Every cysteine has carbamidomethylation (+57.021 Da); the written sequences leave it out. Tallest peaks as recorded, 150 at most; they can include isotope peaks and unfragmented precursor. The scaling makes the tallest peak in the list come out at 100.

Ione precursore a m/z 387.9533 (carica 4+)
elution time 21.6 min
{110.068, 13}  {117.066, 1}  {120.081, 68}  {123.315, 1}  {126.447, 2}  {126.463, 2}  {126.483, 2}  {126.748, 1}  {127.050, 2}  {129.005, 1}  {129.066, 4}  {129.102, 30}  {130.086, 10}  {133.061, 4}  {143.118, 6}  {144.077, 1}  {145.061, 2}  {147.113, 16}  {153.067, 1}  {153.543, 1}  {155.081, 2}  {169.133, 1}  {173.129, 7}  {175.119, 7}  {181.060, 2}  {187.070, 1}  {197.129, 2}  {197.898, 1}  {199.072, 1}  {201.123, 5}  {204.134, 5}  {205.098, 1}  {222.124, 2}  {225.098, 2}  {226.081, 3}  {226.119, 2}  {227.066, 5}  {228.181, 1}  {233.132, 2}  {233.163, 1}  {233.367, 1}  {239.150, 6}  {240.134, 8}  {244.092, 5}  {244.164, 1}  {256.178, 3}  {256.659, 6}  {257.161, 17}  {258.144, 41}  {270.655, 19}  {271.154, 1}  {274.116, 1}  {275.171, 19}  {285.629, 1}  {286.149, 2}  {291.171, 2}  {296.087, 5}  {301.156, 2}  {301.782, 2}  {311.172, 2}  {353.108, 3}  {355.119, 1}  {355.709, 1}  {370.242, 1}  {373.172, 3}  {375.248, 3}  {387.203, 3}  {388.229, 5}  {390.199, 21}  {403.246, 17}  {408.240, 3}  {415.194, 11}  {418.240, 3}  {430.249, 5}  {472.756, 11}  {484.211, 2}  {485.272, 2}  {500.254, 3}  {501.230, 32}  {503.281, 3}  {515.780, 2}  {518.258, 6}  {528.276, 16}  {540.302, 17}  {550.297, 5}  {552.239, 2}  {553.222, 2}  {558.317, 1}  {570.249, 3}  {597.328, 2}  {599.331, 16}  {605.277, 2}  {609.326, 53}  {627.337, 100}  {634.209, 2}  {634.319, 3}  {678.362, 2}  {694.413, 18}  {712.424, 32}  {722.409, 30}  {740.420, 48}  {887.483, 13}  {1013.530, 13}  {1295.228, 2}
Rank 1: RVFHSLFGSQDQK
Confidence: 99%
Lower-ranked matches: none found
Modifications: none | Chemical formula: C69H105N21O20 | Theoretical neutral mass: 1547.7845 Da | Explained intensity: 74% | Backbone bonds with an ion: 11 of 12 | Protein: Probable enoyl-CoA hydratase, mitochondrial (SMACR_02210, A0A8S8ZMR8) | Location: 271-283
Identified fragments: internal GS-CO 117.066, b2-NH3++ 120.081, internal GS-H2O 127.050, y1-H2O+ 129.102, y1-NH3+ 130.086, internal GS 145.061, y1+ 147.113, internal SL-CO 173.129, internal SL 201.123, internal FG 205.098, internal HS 225.098, a2+ 228.181, b2-NH3+ 239.150, internal QD 244.092, b2+ 256.178, y2-H2O+ 257.161, y2-NH3+ 258.144, b4++ 270.655, b4++ isotope 271.154, y2+ 275.171, y3-NH3+ 373.172, a3+ 375.248, y3+ 390.199, b3+ 403.246, b8++ 472.756, y4-NH3+ 501.230, y4+ 518.258, b4+ 540.302, b5-H2O+ 609.326, b5+ 627.337, a6+ 712.424, b6-H2O+ 722.409, b6+ 740.420, b7+ 887.483, b9-H2O+ 1013.530

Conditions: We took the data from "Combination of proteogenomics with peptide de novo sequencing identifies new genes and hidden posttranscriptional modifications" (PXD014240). The biological source of the sample is Sordaria macrospora. Recorded for this sample: strain: R19027 (wild type); genotype: wild type; genome: PRJNA391581; material: mycelium; time: 7 days; medium: BMM liquid medium; method: trypsin digestion, pH 8. Peptides were generated by digestion with trypsin.